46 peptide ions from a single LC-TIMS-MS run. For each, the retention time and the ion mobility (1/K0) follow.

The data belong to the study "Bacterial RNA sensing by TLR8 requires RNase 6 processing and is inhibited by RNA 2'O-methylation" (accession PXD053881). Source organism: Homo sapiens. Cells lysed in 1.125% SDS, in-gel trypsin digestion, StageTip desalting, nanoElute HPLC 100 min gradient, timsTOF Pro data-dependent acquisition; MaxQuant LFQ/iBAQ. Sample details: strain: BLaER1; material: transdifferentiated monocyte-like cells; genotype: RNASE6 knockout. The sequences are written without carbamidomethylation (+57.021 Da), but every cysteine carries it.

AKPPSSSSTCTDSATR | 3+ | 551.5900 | 6.0 min | 0.759
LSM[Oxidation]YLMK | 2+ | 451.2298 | 27.2 min | 0.799
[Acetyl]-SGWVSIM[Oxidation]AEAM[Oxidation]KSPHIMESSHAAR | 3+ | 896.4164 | 59.1 min | 1.056
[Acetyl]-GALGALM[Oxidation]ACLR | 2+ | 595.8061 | 40.9 min | 0.894
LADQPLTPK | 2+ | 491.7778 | 18.5 min | 0.831
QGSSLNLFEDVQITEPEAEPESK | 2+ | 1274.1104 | 80.2 min | 1.286
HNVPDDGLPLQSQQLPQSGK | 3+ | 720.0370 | 43.7 min | 0.872
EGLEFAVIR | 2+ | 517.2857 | 63.6 min | 0.815
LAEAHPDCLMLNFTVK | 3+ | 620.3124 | 68.9 min | 0.830
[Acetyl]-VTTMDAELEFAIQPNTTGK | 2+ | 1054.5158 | 81.1 min | 1.192
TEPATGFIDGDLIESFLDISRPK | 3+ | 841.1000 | 92.9 min | 1.033
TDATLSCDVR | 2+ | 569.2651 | 16.5 min | 0.883
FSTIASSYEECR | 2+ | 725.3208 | 36.1 min | 0.991
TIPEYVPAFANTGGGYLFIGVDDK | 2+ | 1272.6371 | 88.1 min | 1.299
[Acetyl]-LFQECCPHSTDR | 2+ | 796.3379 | 33.4 min | 1.018
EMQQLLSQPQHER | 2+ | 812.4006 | 25.5 min | 1.082
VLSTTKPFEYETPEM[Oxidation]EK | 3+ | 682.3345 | 39.7 min | 0.872
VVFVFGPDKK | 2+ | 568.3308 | 41.3 min | 0.915
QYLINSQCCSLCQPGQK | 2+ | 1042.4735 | 43.5 min | 1.154
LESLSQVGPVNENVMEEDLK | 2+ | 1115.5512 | 72.1 min | 1.223
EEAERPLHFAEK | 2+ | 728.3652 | 14.8 min | 0.992
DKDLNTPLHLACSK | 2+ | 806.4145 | 30.5 min | 1.037
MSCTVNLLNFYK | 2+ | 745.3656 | 75.0 min | 1.011
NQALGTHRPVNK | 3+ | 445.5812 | 2.9 min | 0.755
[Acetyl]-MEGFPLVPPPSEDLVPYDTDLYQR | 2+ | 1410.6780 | 94.9 min | 1.374
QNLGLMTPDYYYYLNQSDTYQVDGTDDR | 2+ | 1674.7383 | 84.2 min | 1.476
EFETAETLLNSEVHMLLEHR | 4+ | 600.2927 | 88.5 min | 0.860
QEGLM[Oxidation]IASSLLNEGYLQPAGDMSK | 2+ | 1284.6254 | 84.5 min | 1.335
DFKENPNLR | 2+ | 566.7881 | 15.2 min | 0.877
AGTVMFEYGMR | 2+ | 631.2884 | 53.5 min | 0.911
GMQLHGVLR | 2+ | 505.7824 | 23.5 min | 0.861
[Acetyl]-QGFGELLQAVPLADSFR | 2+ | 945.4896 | 93.3 min | 1.134
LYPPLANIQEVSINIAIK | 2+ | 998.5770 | 87.5 min | 1.204
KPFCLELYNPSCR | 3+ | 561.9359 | 56.0 min | 0.849
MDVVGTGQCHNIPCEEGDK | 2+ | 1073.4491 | 31.0 min | 1.152
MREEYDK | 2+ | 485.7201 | 2.8 min | 0.810
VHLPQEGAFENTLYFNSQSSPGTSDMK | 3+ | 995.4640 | 69.6 min | 1.004
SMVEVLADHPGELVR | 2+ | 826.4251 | 61.1 min | 1.104
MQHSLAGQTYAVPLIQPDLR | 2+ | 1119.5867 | 68.9 min | 1.304
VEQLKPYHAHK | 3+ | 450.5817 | 4.5 min | 0.794
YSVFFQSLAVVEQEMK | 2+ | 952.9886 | 90.5 min | 1.146
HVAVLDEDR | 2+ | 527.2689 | 11.9 min | 0.857
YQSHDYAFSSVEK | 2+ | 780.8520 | 24.5 min | 1.019
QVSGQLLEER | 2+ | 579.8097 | 26.7 min | 0.898
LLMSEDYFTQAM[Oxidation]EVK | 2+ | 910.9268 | 69.9 min | 1.099
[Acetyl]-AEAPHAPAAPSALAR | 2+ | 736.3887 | 14.3 min | 0.976